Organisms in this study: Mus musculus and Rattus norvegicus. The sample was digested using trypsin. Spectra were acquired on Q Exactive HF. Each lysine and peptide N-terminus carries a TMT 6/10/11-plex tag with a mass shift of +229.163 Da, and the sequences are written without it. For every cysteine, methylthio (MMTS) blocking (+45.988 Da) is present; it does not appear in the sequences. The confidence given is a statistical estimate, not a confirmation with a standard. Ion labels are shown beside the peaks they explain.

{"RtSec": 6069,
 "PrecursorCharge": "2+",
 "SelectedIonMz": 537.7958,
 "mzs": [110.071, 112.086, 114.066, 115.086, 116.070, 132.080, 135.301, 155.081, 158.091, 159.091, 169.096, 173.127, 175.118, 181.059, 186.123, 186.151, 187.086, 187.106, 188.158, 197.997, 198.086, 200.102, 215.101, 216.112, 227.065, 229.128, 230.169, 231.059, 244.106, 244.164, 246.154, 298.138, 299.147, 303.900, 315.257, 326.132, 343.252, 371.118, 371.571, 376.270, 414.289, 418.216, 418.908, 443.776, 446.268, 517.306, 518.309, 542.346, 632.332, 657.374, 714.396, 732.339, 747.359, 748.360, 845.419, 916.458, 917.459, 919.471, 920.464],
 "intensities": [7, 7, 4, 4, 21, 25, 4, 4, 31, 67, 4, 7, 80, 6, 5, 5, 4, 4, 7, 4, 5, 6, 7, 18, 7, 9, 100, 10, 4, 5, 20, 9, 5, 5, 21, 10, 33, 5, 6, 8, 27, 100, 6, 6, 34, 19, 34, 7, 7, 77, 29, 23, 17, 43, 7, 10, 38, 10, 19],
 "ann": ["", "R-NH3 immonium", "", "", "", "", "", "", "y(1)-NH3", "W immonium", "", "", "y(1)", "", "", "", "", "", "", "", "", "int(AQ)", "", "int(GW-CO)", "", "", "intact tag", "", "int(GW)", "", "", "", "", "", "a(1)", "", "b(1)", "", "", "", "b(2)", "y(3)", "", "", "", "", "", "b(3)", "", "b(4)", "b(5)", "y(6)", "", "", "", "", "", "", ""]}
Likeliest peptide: LAQDGWR
Reliability: almost certain
Could also be: none found
Modifications: only the fixed ones
Calculated monoisotopic mass: 1073.5821 Da
Explained intensity: 57%
Cleavages seen: 6 of 6
Residues the ladder does not order: none